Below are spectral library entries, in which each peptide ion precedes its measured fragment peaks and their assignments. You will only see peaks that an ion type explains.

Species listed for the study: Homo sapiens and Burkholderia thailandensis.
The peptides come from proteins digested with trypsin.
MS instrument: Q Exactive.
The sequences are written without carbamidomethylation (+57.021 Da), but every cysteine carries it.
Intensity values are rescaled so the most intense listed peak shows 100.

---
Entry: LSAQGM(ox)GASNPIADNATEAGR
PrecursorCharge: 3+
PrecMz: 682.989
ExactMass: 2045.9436
peakList:
- {productMz: 101.072, ab: 2, annotation: "imm Q"}
- {productMz: 112.087, ab: 2, annotation: "imm R-NH3"}
- {productMz: 129.066, ab: 2, annotation: "int GA"}
- {productMz: 158.093, ab: 3, annotation: "y1-NH3"}
- {productMz: 159.077, ab: 1, annotation: "int SA"}
- {productMz: 173.129, ab: 4, annotation: "a2"}
- {productMz: 175.119, ab: 5, annotation: "y1"}
- {productMz: 183.114, ab: 3, annotation: "b2-H2O"}
- {productMz: 183.149, ab: 33, annotation: "int PI-CO"}
- {productMz: 184.072, ab: 6, annotation: "int SN-H2O"}
- {productMz: 186.088, ab: 1, annotation: "int QG"}
- {productMz: 187.072, ab: 2, annotation: "int AD"}
- {productMz: 200.103, ab: 3, annotation: "int AQ"}
- {productMz: 201.124, ab: 6, annotation: "b2"}
- {productMz: 202.082, ab: 5, annotation: "int SN"}
- {productMz: 205.065, ab: 2, annotation: "int GM(ox)"}
- {productMz: 211.144, ab: 5, annotation: "int PI"}
- {productMz: 232.141, ab: 4, annotation: "y2"}
- {productMz: 254.151, ab: 4, annotation: "b3-H2O"}
- {productMz: 282.181, ab: 3, annotation: "int PIA"}
- {productMz: 287.135, ab: 2, annotation: "int SAQ"}
- {productMz: 301.117, ab: 2, annotation: "int ADN"}
- {productMz: 303.177, ab: 12, annotation: "y3"}
- {productMz: 333.123, ab: 2, annotation: "int QGM(ox)"}
- {productMz: 372.150, ab: 2, annotation: "int ADNA"}
- {productMz: 397.208, ab: 4, annotation: "int PIAD"}
- {productMz: 400.220, ab: 6, annotation: "b4"}
- {productMz: 432.220, ab: 8, annotation: "y4"}
- {productMz: 511.255, ab: 2, annotation: "int PIADN"}
- {productMz: 516.244, ab: 5, annotation: "y5-NH3"}
- {productMz: 533.269, ab: 28, annotation: "y5"}
- {productMz: 540.277, ab: 3, annotation: "b6-CH4SO"}
- {productMz: 548.774, ab: 2, annotation: "y11-H2O^2"}
- {productMz: 549.269, ab: 3, annotation: "y11-NH3^2"}
- {productMz: 549.768, ab: 3, annotation: "y11-NH3^2 isotope"}
- {productMz: 550.267, ab: 4, annotation: "y11-NH3^2 2nd isotope"}
- {productMz: 557.777, ab: 13, annotation: "y11^2"}
- {productMz: 582.287, ab: 2, annotation: "int PIADNA"}
- {productMz: 604.302, ab: 15, annotation: "y6"}
- {productMz: 661.297, ab: 4, annotation: "b7"}
- {productMz: 704.340, ab: 2, annotation: "a8"}
- {productMz: 714.321, ab: 2, annotation: "b8-H2O"}
- {productMz: 718.348, ab: 25, annotation: "y7"}
- {productMz: 732.336, ab: 11, annotation: "b8"}
- {productMz: 801.361, ab: 3, annotation: "b9-H2O"}
- {productMz: 815.359, ab: 2, annotation: "y8-H2O"}
- {productMz: 819.366, ab: 4, annotation: "b9"}
- {productMz: 833.376, ab: 34, annotation: "y8"}
- {productMz: 886.402, ab: 6, annotation: "y9-H2O"}
- {productMz: 887.389, ab: 14, annotation: "y9-NH3"}
- {productMz: 904.413, ab: 100, annotation: "y9"}
- {productMz: 915.396, ab: 14, annotation: "b10-H2O"}
- {productMz: 933.411, ab: 44, annotation: "b10"}
- {productMz: 1017.492, ab: 8, annotation: "y10"}
- {productMz: 1097.527, ab: 2, annotation: "y11-NH3"}
- {productMz: 1114.550, ab: 9, annotation: "y11"}
Confidence: 99%

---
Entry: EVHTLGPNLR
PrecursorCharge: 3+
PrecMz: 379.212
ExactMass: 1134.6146
peakList:
- {productMz: 102.056, ab: 8, annotation: "a1"}
- {productMz: 110.072, ab: 42, annotation: "imm H"}
- {productMz: 112.088, ab: 8, annotation: "imm R-NH3"}
- {productMz: 158.093, ab: 14, annotation: "y1-NH3"}
- {productMz: 175.119, ab: 68, annotation: "y1"}
- {productMz: 201.123, ab: 12, annotation: "a2"}
- {productMz: 241.640, ab: 19, annotation: "y4-NH3^2"}
- {productMz: 250.153, ab: 68, annotation: "y4^2"}
- {productMz: 270.150, ab: 6, annotation: "y5-NH3^2"}
- {productMz: 271.177, ab: 6, annotation: "y2-NH3"}
- {productMz: 278.664, ab: 9, annotation: "y5^2"}
- {productMz: 288.203, ab: 50, annotation: "y2"}
- {productMz: 325.188, ab: 5, annotation: "int PNL"}
- {productMz: 348.167, ab: 43, annotation: "b3-H2O"}
- {productMz: 366.177, ab: 14, annotation: "b3"}
- {productMz: 385.221, ab: 31, annotation: "y3-NH3"}
- {productMz: 402.246, ab: 100, annotation: "y3"}
- {productMz: 409.220, ab: 6, annotation: "int HTLG"}
- {productMz: 449.214, ab: 59, annotation: "b4-H2O"}
- {productMz: 467.225, ab: 11, annotation: "b4"}
- {productMz: 482.276, ab: 16, annotation: "y4-NH3"}
- {productMz: 499.299, ab: 78, annotation: "y4"}
- {productMz: 539.295, ab: 9, annotation: "y5-NH3"}
- {productMz: 556.322, ab: 44, annotation: "y5"}
- {productMz: 562.300, ab: 21, annotation: "b5-H2O"}
- {productMz: 619.320, ab: 59, annotation: "b6-H2O"}
- {productMz: 637.325, ab: 11, annotation: "b6"}
Confidence: 99%